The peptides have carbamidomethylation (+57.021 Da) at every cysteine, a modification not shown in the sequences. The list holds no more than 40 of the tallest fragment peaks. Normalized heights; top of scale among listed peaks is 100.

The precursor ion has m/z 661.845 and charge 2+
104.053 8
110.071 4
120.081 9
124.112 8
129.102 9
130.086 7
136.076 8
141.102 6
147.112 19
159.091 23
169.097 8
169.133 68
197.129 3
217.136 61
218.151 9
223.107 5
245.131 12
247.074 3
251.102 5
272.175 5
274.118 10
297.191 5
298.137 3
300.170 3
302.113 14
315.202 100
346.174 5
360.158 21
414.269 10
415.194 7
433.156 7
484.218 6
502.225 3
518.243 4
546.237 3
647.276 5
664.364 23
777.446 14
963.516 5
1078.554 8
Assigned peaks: 147.112 = y1 +K, 218.151 = y2 +A, 315.202 = y3 +P, 414.269 = y4 +V, 664.364 = y6 +SY, 777.446 = y7 +L, 1078.554 = y9 +DW, 245.131 = b2 +IM, 360.158 = b3 +D, 546.237 = b4 +W, 129.102 = y1-H2O, 130.086 = y1-NH3, 297.191 = y3-H2O, 217.136 = a2, 518.243 = a4, 141.102 = int PA-CO, 169.097 = int PA, 169.133 = int VP-CO, 197.129 = int VP, 223.107 = int SY-CO, 247.074 = int MD, 251.102 = int SY, 272.175 = int WL-CO, 274.118 = int DW-CO, 300.170 = int WL, 302.113 = int DW, 415.194 = int DWL, 433.156 = int MDW, 502.225 = int DWLS, 104.053 = M immonium, 136.076 = Y immonium, 159.091 = W immonium
Candidate peptides:
- IMDWLSYVPAK (prob. 99%)
Modifications: none
Formula: C63H95N13O16S
Theoretical neutral mass: 1321.6740 Da
Matched intensity: 92%
Protein match: Acetyl-CoA carboxylase (DASC09_011690, A0AAV5QGQ6)
Protein positions: 1796-1806
Precursor neutral mass: 1321.675 Da
Order taken from the database: I1-M2, S6-Y7

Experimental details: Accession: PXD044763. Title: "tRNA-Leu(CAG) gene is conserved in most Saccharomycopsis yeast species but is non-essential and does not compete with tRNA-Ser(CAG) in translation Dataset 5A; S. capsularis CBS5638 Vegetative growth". The sample originates from Saccharomycopsis capsularis. Recorded for this sample: strain: CBS5638; material: cells; time: 3 days (vegetative growth); medium: YPD agar. The enzyme used for digestion was trypsin. Instrument | Q Exactive. Peaks come from MaxQuant's processed lists, in which most multiply charged fragments are given as 1+.